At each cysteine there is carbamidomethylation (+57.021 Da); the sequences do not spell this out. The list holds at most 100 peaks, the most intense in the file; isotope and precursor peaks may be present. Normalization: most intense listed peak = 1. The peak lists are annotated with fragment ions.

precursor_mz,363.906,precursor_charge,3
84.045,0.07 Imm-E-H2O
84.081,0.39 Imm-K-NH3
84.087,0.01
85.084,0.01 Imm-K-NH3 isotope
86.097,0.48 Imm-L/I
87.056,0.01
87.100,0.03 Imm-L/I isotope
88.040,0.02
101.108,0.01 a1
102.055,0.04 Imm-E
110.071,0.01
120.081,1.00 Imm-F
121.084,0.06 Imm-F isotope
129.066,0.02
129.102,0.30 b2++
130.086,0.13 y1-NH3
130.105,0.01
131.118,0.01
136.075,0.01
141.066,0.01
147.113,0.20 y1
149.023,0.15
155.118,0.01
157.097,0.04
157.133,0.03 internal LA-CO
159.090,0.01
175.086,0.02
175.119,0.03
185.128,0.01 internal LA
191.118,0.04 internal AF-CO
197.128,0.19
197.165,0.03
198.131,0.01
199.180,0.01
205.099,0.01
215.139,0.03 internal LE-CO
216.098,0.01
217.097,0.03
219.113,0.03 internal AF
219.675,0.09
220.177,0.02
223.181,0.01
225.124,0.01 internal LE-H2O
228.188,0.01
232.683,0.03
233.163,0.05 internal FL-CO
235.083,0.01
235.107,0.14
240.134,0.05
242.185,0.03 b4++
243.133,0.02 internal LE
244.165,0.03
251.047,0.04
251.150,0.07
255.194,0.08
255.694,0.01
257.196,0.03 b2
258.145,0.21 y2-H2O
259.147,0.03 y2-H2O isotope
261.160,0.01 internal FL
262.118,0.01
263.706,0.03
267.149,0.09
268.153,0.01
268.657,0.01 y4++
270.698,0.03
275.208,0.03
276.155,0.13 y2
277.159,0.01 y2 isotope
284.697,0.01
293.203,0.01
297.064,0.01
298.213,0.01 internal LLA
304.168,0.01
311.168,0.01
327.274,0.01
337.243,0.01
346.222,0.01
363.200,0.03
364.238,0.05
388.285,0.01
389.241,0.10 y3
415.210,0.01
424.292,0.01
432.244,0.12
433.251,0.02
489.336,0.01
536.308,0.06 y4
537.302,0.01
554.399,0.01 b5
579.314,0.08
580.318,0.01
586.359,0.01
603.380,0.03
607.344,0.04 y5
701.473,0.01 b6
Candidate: KKLLAFLEK (0.99)
Calculated mass: 1088.6958 Da | Matched intensity: 65% | Bond coverage: 6 of 8 | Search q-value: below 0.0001 | Protein: Tropomodulin (DPMN_023044, A0A9D4LKB8) | Location: 72-80 | Measured neutral mass: 1088.696 Da

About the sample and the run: This sample is of Dreissena polymorpha origin. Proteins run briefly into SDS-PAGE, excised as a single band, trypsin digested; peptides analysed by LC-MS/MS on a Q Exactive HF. Protein digestion was performed with trypsin.